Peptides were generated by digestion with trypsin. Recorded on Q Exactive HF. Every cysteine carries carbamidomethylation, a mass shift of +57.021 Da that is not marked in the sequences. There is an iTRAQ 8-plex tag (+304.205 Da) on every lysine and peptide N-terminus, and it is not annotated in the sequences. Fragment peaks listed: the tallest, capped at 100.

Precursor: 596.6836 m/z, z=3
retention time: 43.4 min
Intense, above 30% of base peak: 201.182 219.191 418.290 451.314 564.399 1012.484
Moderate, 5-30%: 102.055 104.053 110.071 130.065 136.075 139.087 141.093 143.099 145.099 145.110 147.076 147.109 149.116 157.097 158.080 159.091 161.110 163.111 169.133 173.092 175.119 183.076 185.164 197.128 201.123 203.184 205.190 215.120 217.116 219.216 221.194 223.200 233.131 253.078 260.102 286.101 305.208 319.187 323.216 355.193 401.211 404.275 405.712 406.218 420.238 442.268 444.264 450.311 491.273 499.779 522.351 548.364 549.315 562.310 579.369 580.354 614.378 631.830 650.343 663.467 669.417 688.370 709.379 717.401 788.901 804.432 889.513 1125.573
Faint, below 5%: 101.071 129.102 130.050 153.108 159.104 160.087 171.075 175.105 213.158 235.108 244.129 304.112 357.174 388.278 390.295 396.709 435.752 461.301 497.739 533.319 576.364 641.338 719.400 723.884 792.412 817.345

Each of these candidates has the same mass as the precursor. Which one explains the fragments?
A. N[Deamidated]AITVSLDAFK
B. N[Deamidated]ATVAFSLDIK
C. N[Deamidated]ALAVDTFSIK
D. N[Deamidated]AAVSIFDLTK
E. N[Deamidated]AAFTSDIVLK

Answer: E
How many b and y ions match? 4 for A, 4 for B, 4 for C, 4 for D and 9 for E.

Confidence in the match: 0.99
What each peak is: 286.10 [int TSD-H2O]; 304.11 [int TSD]; 420.24 [b(1)]; 451.31 [y(1)]; 491.27 [b(2)]; 562.31 [b(3)]; 564.40 [y(2)]; 663.47 [y(3)]; 709.38 [b(4)]; 792.41 [b(5)-H2O]; 1012.48 [b(7)]; 1125.57 [b(8)]